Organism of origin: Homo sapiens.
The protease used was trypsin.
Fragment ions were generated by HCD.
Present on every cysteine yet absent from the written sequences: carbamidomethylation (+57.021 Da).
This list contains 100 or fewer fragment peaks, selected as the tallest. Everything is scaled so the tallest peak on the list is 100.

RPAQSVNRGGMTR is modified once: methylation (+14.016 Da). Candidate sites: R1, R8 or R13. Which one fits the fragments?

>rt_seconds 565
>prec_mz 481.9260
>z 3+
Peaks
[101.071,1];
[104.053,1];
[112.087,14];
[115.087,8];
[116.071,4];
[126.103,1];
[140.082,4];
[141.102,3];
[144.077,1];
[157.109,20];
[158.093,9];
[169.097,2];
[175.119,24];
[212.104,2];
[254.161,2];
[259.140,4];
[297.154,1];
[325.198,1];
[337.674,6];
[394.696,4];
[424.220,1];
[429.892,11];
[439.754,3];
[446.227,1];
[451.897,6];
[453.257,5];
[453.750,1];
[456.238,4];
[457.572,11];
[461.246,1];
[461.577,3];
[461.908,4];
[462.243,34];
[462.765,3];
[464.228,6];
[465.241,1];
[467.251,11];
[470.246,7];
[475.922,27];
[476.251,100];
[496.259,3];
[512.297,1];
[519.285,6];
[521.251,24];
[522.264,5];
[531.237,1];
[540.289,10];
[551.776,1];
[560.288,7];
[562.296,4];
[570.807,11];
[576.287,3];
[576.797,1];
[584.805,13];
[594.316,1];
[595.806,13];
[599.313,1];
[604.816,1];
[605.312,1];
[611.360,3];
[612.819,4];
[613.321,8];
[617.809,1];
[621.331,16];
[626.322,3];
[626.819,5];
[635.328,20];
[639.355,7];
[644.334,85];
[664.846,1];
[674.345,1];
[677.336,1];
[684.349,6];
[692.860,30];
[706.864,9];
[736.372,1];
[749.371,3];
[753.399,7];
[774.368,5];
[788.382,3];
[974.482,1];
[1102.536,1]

y1 at 175.119, y5 at 521.251 and b11 2+ at 584.805 can be explained by R8 but not by R13. b5 at 540.289, y11 2+ at 595.806 and y12 2+ at 644.334 can be matched with the modification on R8, but not with it on R1. Site assignment: R8 (RPAQSVNR[+14.0157]GGMTR).

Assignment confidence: very strong, 99%
Identified fragments:
immonium Q 101.071
immonium M 104.053
immonium R-NH3 112.087
internal PA-CO 141.102
y1-H2O 157.109
y1-NH3 158.093
internal PA 169.097
y1 175.119
b2 254.161
y2-NH3 259.140
internal PAQ 297.154
b3 325.198
y6-NH3 2+ 337.674
y7-NH3 2+ 394.696
y12 3+ 429.892
b4 453.257
b8-NH3 2+ 453.750
y4 464.228
p-H2O 3+ 475.922
p-NH3 3+ 476.251
y9 2+ 496.259
a5 512.297
b10 2+ 519.285
y5 521.251
b5 540.289
y10-NH3 2+ 551.776
y10 2+ 560.288
b11-NH3 2+ 576.287
b11 2+ 584.805
y11 2+ 595.806
a6 611.360
b12-H2O 2+ 626.322
b12-NH3 2+ 626.819
b12 2+ 635.328
b6 639.355
y12 2+ 644.334
y6-NH3 674.345
b7-NH3 736.372
b7 753.399
y7-NH3 788.382
y9-NH3 974.482
y10-NH3 1102.536